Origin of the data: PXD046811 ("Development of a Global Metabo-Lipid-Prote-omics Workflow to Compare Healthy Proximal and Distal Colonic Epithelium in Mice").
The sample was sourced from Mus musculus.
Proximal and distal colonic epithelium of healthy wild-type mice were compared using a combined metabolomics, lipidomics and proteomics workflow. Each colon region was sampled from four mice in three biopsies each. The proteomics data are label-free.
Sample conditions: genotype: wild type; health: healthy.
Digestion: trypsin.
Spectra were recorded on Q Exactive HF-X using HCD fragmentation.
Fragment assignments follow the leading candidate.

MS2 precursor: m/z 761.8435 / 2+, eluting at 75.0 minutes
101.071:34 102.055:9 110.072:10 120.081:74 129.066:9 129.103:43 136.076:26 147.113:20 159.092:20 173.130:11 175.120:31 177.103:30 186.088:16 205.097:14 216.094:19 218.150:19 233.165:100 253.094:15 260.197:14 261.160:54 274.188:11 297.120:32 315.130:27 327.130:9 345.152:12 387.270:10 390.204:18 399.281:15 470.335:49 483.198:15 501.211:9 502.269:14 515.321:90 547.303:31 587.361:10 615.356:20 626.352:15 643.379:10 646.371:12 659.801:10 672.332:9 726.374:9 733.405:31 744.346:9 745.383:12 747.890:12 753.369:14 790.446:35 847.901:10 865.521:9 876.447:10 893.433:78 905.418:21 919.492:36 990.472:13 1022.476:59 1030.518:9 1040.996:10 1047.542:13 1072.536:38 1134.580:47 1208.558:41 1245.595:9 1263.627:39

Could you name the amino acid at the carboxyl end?
Residue: arginine (R).

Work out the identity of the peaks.
175.120 -> y1 | 274.188 -> y2 | 387.270 -> y3 | 547.303 -> y4 | 646.371 -> y5 | 733.405 -> y6 | 893.433 -> y7 | 1022.476 -> y8 | 1208.558 -> y9 | 315.130 -> b3 | 501.211 -> b4 | 659.801 -> y10-H2O²⁺ | 297.120 -> b3-H2O | 483.198 -> b4-H2O | 102.055 -> a1 | 101.071 -> immonium Q | 159.092 -> immonium W

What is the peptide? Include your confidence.
* EGQWEC[Carbamidomethyl]SVC[Carbamidomethyl]LVR - very strong, 99%
Likely co-fragmented peptide: FLESQEFQPSIAK (2+, m/z 762.39): 147.113 -> y1 | 218.150 -> y2 | 261.160 -> b2 | 390.204 -> b3 | 515.321 -> y5 | 643.379 -> y6 | 790.446 -> y7 | 919.492 -> y8 | 1047.542 -> y9 | 1134.580 -> y10 | 1263.627 -> y11